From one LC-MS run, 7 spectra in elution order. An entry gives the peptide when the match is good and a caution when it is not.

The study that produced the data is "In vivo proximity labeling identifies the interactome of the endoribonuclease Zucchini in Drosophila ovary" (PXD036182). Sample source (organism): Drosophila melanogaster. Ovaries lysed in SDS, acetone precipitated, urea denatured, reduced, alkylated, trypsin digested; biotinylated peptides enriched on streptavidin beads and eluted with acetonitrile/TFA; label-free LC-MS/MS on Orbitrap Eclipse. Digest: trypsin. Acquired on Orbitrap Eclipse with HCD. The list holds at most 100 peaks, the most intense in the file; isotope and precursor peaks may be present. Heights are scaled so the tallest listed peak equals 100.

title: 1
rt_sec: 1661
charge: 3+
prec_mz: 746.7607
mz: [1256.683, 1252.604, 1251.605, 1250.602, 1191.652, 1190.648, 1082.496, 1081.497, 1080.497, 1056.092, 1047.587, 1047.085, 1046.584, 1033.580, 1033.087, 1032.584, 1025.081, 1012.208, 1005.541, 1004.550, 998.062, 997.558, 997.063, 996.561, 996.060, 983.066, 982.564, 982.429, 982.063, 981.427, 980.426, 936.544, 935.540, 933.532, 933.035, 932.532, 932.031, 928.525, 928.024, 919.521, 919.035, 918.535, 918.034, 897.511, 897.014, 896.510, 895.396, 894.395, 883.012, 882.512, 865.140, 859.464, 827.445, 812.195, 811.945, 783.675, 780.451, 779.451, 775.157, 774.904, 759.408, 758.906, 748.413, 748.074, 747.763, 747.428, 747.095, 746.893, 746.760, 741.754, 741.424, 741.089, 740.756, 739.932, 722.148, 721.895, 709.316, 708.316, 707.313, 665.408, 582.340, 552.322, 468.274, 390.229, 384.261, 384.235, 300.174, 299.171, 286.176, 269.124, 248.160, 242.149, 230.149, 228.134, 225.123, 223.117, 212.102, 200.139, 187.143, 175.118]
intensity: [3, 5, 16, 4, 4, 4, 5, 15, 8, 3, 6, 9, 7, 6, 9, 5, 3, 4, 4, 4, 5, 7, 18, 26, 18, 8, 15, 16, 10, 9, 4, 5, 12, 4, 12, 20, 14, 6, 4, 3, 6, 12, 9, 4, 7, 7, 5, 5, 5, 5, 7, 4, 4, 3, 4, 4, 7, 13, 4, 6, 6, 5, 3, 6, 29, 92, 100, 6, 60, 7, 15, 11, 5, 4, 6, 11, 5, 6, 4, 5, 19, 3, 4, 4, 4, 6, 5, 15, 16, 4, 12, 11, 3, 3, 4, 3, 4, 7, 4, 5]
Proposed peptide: (+57.02)-GIRPAINVGLSVSRVGSAAQTK - more likely than not, 65%
Neutral mass: 2237.260 Da
Peak identities:
- precursor(3+)+i, 747.095
- precursor(3+)+2i, 747.428
- precursor(3+), 746.760
- precursor(3+)+3i, 747.763
- b20(2+)+i, 996.561
- b19(2+)+i, 932.532
- b20(2+), 996.060
- b20(2+)+2i, 997.063
- precursor-NH3(3+)+i, 741.424
- AIN internal, 299.171
- b19(2+), 932.031
- b7, 779.451
- b19(2+)+2i, 933.035
- y2, 248.160
- b9, 935.540
- precursor-NH3(3+), 741.089
- y15-NH3(2+), 721.895
- b21(2+)+i, 1047.085
- b20(2+)+3i, 997.558
- b7+i, 780.451
- b18(2+), 896.510
- a2, 200.139
- precursor-NH3(3+)+2i, 741.754
- b18(2+)+i, 897.014
- b21(2+), 1046.584
- y19(2+)+i, 928.525
- b21(2+)+2i, 1047.587
- b3, 384.235
- b6, 665.408
- b9+i, 936.544
- precursor-H2O(3+), 740.756
- AIN internal+i, 300.174
- b18(2+)+2i, 897.511
- y12, 1190.648
- b7(2+), 390.229
- b19(2+)+3i, 933.532
- y10, 1004.550
- y19(2+), 928.024
- b9(2+), 468.274
- y12+i, 1191.652
- b2, 228.134
- y2-H2O, 230.149
- b5, 552.322

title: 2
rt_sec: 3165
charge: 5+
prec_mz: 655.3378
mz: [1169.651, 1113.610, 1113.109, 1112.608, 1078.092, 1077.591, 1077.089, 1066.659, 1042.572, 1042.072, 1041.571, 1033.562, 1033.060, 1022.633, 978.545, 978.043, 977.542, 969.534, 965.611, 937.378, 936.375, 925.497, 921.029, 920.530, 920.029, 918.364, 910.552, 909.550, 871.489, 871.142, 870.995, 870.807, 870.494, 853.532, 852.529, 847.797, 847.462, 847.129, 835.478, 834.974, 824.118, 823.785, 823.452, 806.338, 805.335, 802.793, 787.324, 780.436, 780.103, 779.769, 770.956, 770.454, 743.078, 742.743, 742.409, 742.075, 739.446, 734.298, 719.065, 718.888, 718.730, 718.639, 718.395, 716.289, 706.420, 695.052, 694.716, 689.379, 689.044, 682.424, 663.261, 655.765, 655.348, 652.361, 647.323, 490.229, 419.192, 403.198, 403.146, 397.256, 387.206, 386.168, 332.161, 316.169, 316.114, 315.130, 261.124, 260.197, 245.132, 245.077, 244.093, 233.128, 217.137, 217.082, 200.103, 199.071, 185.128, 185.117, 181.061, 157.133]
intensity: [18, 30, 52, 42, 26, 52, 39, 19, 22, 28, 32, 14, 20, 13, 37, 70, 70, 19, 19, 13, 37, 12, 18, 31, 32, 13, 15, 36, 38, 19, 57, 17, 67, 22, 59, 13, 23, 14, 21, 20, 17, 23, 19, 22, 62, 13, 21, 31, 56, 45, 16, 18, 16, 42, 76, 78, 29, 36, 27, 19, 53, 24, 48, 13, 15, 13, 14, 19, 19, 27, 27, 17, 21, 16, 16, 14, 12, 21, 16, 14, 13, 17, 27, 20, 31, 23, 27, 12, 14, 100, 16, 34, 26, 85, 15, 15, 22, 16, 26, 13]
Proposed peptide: DEASPYAAMLAAQDVAEKC(+57.02)K(+57.02)TLGITALHIK - less likely, 35%; alternatively DEASPYAAMLAAQDVAEK(+57.02)C(+57.02)KTLGITALHIK - less likely, 15%; alternatively DEASPYAAMLAAQDVAEKC(+57.02)KTLGITALH(+57.02)IK - less likely, 15%
Positional isomers that this scan does not fully resolve.
Neutral mass: 3271.653 Da
Peak identities (top candidate):
- b2, 245.077
- a2, 217.082
- y20(3+), 742.075
- y20(3+)+i, 742.409
- y17(2+)+i, 978.043
- y17(2+), 977.542
- y15(2+), 870.494
- b8, 805.335
- y8, 852.529
- y15(2+)+i, 870.995
- y21(3+)+i, 780.103
- y19(3+)+i, 718.730
- y20(2+)+i, 1113.109
- y19(2+)+i, 1077.591
- y19(3+), 718.395
- y21(3+), 779.769
- y20(3+)+2i, 742.743
- y20(2+), 1112.608
- y19(2+), 1077.089
- y15(2+)+2i, 871.489
- b9, 936.375
- y17(2+)+2i, 978.545
- b7, 734.298
- PY-CO internal, 233.128
- y16(2+), 920.029
- y18(2+), 1041.571
- y21(3+)+2i, 780.436
- b3, 316.114
- y16(2+)+i, 920.530
- y20(2+)+2i, 1113.610
- y18(2+)+i, 1042.072
- PY internal, 261.124
- PYA internal, 332.161
- b6, 663.261
- y6, 682.424
- y19(3+)+2i, 719.065
- y19(2+)+2i, 1078.092
- ML-CO internal, 217.137
- y22(3+)+i, 823.785
- AQD internal, 315.130
- y23(3+)+i, 847.462
- b8+i, 806.338
- LA internal, 185.128
- y8+i, 853.532
- y18(2+)+2i, 1042.572
- PYAA internal, 403.198
- b8-H2O, 787.324
- y14(2+)+i, 835.478
- y14(2+), 834.974
- AML internal, 316.169
- y18-NH3(2+), 1033.060
- y22(3+), 823.452
- y9, 965.611
- y10, 1066.659
- y24(3+)+i, 871.142
- y16(2+)+2i, 921.029
- y13(2+), 770.454
- AAQD internal, 386.168
- y24(3+), 870.807
- y22(3+)+2i, 824.118
- QD internal, 244.093
- y20(3+)+3i, 743.078
- PYAAML internal, 647.323
- y13(2+)+i, 770.956
- b4, 403.146
- AQ internal, 200.103
- y3, 397.256
- y18-NH3(2+)+i, 1033.562
- y23(3+), 847.129
- y18(3+), 694.716
- ML internal, 245.132
- b9+i, 937.378
- AAML internal, 387.206
- y23(3+)+2i, 847.797
- b9-H2O, 918.364
- y18(3+)+i, 695.052
- LA-CO internal, 157.133
- b7-H2O, 716.289
- ASPY internal, 419.192
- y2, 260.197

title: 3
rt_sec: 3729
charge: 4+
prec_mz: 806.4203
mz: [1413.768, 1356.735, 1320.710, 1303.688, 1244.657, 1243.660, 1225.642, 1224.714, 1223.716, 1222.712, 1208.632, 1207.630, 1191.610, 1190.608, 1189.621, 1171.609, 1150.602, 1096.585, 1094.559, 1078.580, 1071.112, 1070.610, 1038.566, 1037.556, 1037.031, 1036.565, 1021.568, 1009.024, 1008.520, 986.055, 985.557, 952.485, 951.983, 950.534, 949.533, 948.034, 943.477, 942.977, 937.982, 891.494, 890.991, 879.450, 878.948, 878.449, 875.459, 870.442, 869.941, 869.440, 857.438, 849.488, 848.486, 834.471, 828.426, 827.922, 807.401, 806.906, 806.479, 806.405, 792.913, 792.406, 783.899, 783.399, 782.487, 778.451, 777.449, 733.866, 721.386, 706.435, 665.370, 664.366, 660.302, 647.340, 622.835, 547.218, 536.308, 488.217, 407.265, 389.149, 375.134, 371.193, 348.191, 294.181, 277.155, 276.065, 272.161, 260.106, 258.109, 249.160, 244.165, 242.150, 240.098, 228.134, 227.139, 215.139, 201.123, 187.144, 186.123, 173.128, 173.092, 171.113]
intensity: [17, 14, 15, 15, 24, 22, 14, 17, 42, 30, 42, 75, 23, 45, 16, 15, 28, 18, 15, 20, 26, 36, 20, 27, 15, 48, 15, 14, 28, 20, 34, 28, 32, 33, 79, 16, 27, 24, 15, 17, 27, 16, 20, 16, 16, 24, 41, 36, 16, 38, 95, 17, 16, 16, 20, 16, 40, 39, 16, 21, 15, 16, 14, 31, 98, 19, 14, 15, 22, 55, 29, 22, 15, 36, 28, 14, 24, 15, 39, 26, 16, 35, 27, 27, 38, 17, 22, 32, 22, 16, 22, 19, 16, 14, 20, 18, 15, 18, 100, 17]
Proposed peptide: TAVC(+57.02)DIPPRGLK(+57.02)MSATFIGNSTAIQELFK - about even, 50%; alternatively TAVC(+57.02)DIPPRGLKM(+57.02)SATFIGNSTAIQELFK - less likely, 10%
Positional isomers that this scan does not fully resolve.
Neutral mass: 3221.652 Da
Peak identities (top candidate):
- b2, 173.092
- y6, 777.449
- y7, 848.486
- y8, 949.533
- y11, 1207.630
- y5, 664.366
- y9, 1036.565
- y11-NH3, 1190.608
- y11+i, 1208.632
- b16-H2O(2+)+i, 869.941
- VC(+57.02)D internal, 375.134
- y7+i, 849.488
- b3, 272.161
- b16-H2O(2+), 869.440
- b5, 547.218
- y2, 294.181
- y8+i, 950.534
- b17(2+), 951.983
- y6+i, 778.451
- b6, 660.302
- b18(2+), 1008.520
- y4, 536.308
- y10, 1150.602
- b17(2+)+i, 952.485
- C(+57.02)D internal, 276.065
- b17-H2O(2+)+i, 943.477
- y2-NH3, 277.155
- IQE internal, 371.193
- b17-H2O(2+), 942.977
- y3, 407.265
- b16-H2O(2+)+2i, 870.442
- y11-NH3+i, 1191.610
- QE-H2O internal, 240.098
- y5-NH3, 647.340
- a3, 244.165
- QE internal, 258.109
- y5+i, 665.370
- b14(2+), 792.406
- b16(2+)+i, 878.948
- y19(2+), 1078.580
- VC(+57.02) internal, 260.106
- AV internal, 171.113
- IQ internal, 242.150
- b14-H2O(2+), 783.399
- b16(2+), 878.449
- b16(2+)+2i, 879.450
- b14(2+)+i, 792.913
- b15(2+), 827.922
- b15(2+)+i, 828.426
- y11-H2O, 1189.621
- C(+57.02)DI internal, 389.149
- y12-NH3, 1303.688
- b14-H2O(2+)+i, 783.899
- y12, 1320.710
- PPRGLK(+57.02) internal, 706.435
- b19(2+), 1037.031
- b18(2+)+i, 1009.024
- VC(+57.02)DI internal, 488.217

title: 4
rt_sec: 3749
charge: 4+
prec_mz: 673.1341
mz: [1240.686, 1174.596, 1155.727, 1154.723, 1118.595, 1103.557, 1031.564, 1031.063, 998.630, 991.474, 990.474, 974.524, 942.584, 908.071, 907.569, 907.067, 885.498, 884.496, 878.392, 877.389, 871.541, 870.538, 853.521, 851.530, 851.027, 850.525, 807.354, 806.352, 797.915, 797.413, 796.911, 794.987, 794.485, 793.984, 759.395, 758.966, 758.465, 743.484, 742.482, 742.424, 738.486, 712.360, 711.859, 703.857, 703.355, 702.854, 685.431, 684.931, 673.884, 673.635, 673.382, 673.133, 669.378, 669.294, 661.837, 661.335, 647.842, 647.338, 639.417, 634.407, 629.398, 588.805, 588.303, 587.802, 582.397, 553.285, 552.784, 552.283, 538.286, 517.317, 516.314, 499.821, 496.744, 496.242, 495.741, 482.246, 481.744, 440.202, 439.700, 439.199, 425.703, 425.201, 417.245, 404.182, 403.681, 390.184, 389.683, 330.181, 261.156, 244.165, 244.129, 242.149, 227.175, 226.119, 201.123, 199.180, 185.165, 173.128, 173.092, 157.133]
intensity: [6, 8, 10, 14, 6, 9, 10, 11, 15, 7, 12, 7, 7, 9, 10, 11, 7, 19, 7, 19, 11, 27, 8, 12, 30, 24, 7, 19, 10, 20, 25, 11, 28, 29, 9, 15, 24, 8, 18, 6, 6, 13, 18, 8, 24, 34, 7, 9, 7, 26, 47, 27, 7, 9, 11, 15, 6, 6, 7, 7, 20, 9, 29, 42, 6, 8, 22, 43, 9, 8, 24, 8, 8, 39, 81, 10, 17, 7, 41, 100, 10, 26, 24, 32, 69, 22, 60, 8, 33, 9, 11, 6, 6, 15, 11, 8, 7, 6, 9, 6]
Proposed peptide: N(-17.03)GQTREHALLAFTLGVKQLIVGVNK - about even, 45%; alternatively NGQ(-17.03)TREHALLAFTLGVKQLIVGVNK - less likely, 25%
Positional isomers that this scan does not fully resolve.
Neutral mass: 2688.507 Da
Peak identities (top candidate):
- b8(2+), 439.199
- b9(2+), 495.741
- b7(2+), 403.681
- precursor(4+)+i, 673.382
- b10(2+), 552.283
- b11(2+), 587.802
- b8(2+)+i, 439.700
- b9(2+)+i, 496.242
- b13-H2O(2+), 702.854
- y2, 261.156
- b7(2+)+i, 404.182
- y16(2+)+i, 851.027
- b11(2+)+i, 588.303
- y15(2+), 793.984
- y15(2+)+i, 794.485
- precursor(4+), 673.133
- y8, 870.538
- precursor(4+)+2i, 673.635
- b15(2+), 796.911
- y4, 417.245
- y14(2+), 758.465
- y16(2+), 850.525
- b13-H2O(2+)+i, 703.355
- y5, 516.314
- b10(2+)+i, 552.784
- y6, 629.398
- b15(2+)+i, 797.413
- b8, 877.389
- b7, 806.352
- y7, 742.482
- b13(2+), 711.859
- y14(2+)+i, 758.966
- b12(2+), 661.335
- y9, 998.630
- y11, 1154.723
- b13(2+)+i, 712.360
- y16(2+)+2i, 851.530
- b9, 990.474
- y8+i, 871.541
- y2-NH3, 244.129
- b12(2+)+i, 661.837
- b19(2+), 1031.063
- y15(2+)+2i, 794.987
- y17(2+), 907.067
- y11+i, 1155.727
- y17(2+)+i, 907.569
- b15(2+)+2i, 797.915
- b19(2+)+i, 1031.564
- y13(2+), 684.931
- b6, 669.294
- b10, 1103.557
- y17(2+)+2i, 908.071
- b11(2+)+2i, 588.805
- b14-H2O(2+), 759.395
- y9(2+), 499.821
- b9(2+)+2i, 496.744
- b11, 1174.596
- y5+i, 517.317
- LL-CO internal, 199.180
- b10(2+)+2i, 553.285
- b13-H2O(2+)+2i, 703.857
- y8-NH3, 853.521
- y7+i, 743.484
- y12(2+), 634.407
- b7+i, 807.354
- y13(2+)+i, 685.431
- b8+i, 878.392
- b9+i, 991.474
- b8(2+)+2i, 440.202
- b18(2+), 974.524
- y18(2+), 942.584
- precursor(4+)+3i, 673.884
- LL internal, 227.175
- QL internal, 242.149

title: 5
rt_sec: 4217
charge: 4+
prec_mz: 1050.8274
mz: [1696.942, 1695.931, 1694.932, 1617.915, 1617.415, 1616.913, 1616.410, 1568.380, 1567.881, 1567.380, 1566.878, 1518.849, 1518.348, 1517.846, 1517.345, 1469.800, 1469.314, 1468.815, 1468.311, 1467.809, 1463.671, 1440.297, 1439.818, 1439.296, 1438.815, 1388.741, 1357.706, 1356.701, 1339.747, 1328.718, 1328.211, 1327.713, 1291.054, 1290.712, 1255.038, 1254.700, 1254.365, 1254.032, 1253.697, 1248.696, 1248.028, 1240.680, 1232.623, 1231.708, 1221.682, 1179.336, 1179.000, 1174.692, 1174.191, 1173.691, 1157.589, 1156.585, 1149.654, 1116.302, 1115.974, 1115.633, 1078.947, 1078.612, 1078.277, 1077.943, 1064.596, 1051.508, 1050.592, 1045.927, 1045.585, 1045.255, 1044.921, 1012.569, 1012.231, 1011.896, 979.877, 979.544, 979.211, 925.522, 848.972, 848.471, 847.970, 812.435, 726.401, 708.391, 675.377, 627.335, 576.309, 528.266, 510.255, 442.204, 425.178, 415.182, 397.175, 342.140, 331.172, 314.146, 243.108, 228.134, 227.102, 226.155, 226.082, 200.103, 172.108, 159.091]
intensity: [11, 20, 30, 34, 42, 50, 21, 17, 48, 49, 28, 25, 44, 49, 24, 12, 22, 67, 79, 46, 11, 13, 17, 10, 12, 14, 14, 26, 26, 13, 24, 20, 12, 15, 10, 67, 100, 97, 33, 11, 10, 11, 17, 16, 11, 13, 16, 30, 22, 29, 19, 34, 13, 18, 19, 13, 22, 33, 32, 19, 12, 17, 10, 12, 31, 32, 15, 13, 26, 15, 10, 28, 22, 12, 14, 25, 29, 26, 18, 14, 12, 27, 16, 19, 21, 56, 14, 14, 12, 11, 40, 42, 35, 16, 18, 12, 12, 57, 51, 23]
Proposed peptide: (+57.02)-AANQPESTIVVVGTVTDDARLLVVPKLTVC(+57.02)ALHVTQTAR - more likely than not, 65%
Neutral mass: 4199.280 Da
Peak identities:
- y27(2+)+i, 1468.311
- y27(2+)+2i, 1468.815
- b2, 200.103
- b4, 442.204
- a2, 172.108
- y30(2+)+i, 1616.913
- y29(2+)+i, 1567.380
- y28(2+)+i, 1517.846
- y29(2+)+2i, 1567.881
- y27(2+), 1467.809
- y28(2+)+2i, 1518.348
- y30(2+)+2i, 1617.415
- b3, 314.146
- NQ internal, 243.108
- y30(2+)+3i, 1617.915
- y10, 1156.585
- y30(3+)+2i, 1078.612
- y30(3+)+i, 1078.277
- y29(3+)+i, 1045.255
- y29(3+)+2i, 1045.585
- y21(2+)+2i, 1174.692
- y15, 1694.932
- y15(2+), 847.970
- y21(2+), 1173.691
- y29(2+), 1566.878
- PESTIV internal, 627.335
- y28(3+)+i, 1012.231
- y7, 812.435
- y12, 1356.701
- y15(2+)+i, 848.471
- y28(2+)+3i, 1518.849
- y28(2+), 1517.345
- y27(2+)+3i, 1469.314
- y30(3+)+3i, 1078.947
- y21(2+)+i, 1174.191
- y30(2+), 1616.410
- y15+i, 1695.931
- y30(3+), 1077.943
- y10+i, 1157.589
- PESTI internal, 528.266
- y31(3+)+i, 1115.974
- PE internal, 227.102
- y31(3+)+2i, 1116.302
- y29(2+)+3i, 1568.380
- y5, 576.309
- y29(3+), 1044.921
- y28(3+), 1011.896
- b4-NH3, 425.178
- PEST internal, 415.182
- y15(2+)+2i, 848.972
- y12+i, 1357.706
- y31(3+), 1115.633
- y28(3+)+2i, 1012.569
- PK internal, 226.155
- y29(3+)+3i, 1045.927
- y6, 675.377
- y8, 925.522
- y15+2i, 1696.942
- y26(2+), 1439.296

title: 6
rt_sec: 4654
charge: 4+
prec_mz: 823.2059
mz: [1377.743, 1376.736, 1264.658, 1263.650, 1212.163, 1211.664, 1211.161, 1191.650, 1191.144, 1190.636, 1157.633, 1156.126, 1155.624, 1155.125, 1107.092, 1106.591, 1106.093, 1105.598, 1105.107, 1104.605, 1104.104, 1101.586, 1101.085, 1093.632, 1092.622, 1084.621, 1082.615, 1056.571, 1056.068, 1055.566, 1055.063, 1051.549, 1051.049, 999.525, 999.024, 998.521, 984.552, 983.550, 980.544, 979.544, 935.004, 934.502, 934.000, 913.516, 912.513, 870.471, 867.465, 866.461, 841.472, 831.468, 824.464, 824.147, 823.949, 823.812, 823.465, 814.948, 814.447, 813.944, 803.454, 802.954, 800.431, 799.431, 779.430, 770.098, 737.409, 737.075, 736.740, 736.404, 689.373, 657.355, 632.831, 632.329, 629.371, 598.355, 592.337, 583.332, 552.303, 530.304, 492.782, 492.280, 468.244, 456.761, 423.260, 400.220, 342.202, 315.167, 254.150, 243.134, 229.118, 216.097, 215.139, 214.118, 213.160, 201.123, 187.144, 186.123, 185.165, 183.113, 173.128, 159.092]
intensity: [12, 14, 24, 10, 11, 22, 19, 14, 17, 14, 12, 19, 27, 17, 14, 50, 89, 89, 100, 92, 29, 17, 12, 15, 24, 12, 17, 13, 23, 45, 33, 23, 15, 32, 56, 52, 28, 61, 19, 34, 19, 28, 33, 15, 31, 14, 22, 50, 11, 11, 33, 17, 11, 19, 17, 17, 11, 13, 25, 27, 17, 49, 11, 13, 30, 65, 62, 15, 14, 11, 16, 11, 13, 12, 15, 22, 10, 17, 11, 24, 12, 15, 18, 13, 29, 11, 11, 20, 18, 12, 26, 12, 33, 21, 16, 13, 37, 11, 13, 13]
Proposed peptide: LVELTNTVNVPQEIIHLIGSGPAAH(+57.02)VAGVAGR - less likely, 35%
Neutral mass: 3288.794 Da
Peak identities:
- a2, 185.165
- b2, 213.160
- b3, 342.202
- y22(2+), 1104.104
- y17(2+)+2i, 814.948
- y6, 530.304
- y14(2+)+i, 632.831
- y22(3+), 736.404
- y15, 1376.736
- y17(2+), 813.944
- y7, 629.371
- y15+i, 1377.743
- y14(2+), 632.329
- y17(2+)+i, 814.447
- y14, 1263.650

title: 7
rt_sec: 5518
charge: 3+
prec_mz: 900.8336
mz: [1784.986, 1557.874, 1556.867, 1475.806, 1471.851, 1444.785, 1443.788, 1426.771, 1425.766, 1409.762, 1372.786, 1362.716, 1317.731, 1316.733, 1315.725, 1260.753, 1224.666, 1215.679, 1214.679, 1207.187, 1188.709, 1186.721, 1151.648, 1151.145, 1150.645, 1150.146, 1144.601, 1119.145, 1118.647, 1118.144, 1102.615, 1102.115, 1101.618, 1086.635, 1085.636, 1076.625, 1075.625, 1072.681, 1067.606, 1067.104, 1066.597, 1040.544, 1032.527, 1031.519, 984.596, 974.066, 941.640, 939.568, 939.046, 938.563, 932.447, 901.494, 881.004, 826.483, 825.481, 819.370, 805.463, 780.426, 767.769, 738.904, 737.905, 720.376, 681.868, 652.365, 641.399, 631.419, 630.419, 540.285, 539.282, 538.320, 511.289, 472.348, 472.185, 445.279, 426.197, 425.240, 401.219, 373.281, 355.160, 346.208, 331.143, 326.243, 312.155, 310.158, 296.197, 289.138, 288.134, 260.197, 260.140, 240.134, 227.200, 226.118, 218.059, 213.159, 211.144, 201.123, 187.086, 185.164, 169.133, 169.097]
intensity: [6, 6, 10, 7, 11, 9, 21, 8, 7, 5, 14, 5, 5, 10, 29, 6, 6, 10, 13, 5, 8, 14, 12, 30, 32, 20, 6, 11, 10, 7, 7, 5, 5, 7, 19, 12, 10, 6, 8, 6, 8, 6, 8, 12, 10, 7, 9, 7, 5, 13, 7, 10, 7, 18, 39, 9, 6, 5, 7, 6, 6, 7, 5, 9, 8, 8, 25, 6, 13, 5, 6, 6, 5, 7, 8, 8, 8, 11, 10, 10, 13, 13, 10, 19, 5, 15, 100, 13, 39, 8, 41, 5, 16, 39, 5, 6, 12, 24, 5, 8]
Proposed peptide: TWLPAGEALLQM(+15.99)IAIHLPSPVVAQK via the M+1 peak - about even, 55%; alternatively TWLPAGEALLQ(+0.98)M(+15.99)IAIHLPSPVVAQK - less likely, 20%
The extra dalton could be deamidation or an isotope peak.
Neutral mass: 2699.479 Da (M+1 peak)
Peak identities (top candidate):
- b2, 288.134
- a2, 260.140
- y8, 825.481
- y22(2+)+i, 1150.645
- y22(2+)+2i, 1151.145
- y22(2+), 1150.146
- y8+i, 826.483
- b2+i, 289.138
- y9, 938.563
- PAGEAL internal, 539.282
- y10+i, 1076.625
- y22(2+)+3i, 1151.648
- y22-CH4SO(2+)+2i, 1119.145
- y3, 346.208
- y10, 1075.625
- PAGE internal, 355.160
- y22-CH4SO(2+)+i, 1118.647
- y11, 1188.709
- y6, 641.399
- PAGEA internal, 426.197
- b3, 401.219
- y22-CH4SO(2+), 1118.144
- y16(2+), 881.004
- y21(2+)+2i, 1102.615
- y9+i, 939.568
- y4, 445.279
- PAGEAL internal+i, 540.285
- y10(2+), 538.320
- PVV internal, 296.197
- y21(2+)+i, 1102.115
- PAG internal, 226.118
- y21(2+), 1101.618